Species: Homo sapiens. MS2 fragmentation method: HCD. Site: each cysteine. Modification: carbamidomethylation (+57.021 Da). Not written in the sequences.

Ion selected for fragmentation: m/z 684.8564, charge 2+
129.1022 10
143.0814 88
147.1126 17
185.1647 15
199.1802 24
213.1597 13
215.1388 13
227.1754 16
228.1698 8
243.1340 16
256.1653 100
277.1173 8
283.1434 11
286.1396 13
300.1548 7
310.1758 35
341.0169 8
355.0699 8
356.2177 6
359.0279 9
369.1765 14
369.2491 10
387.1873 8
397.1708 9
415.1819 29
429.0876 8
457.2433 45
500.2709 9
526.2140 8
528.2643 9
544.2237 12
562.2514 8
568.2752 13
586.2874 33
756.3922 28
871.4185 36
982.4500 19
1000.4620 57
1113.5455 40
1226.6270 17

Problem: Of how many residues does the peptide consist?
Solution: 11 residues in total.

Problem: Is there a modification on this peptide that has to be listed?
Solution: Yes: carbamylation on the N-terminus.

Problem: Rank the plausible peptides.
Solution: [Carbamyl]-VLLEDGIEFYK
Match confidence: secure, 99%

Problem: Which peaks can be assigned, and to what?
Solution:
y1-H2O+	129.1022
b1+	143.0814
y1+	147.1126
internal LL-CO	199.1802
internal LE-CO	215.1388
internal LL	227.1754
a2+	228.1698
internal LE	243.1340
b2+	256.1653
internal EF	277.1173
internal DGI	286.1396
internal GIE	300.1548
y2+	310.1758
internal LLE	356.2177
b3+	369.2491
internal LEDG	415.1819
y3+	457.2433
y4-H2O+	568.2752
y4+	586.2874
y6+	756.3922
y7+	871.4185
y8-H2O+	982.4500
y8+	1000.4620
y9+	1113.5455
y10+	1226.6270

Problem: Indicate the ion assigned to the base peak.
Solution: The signal at m/z 256.1653 corresponds to b2+, namely the first 2 residues (VL), charge 1+.

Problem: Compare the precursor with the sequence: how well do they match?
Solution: m/z (calc) = 684.8559; error = +0.7 ppm.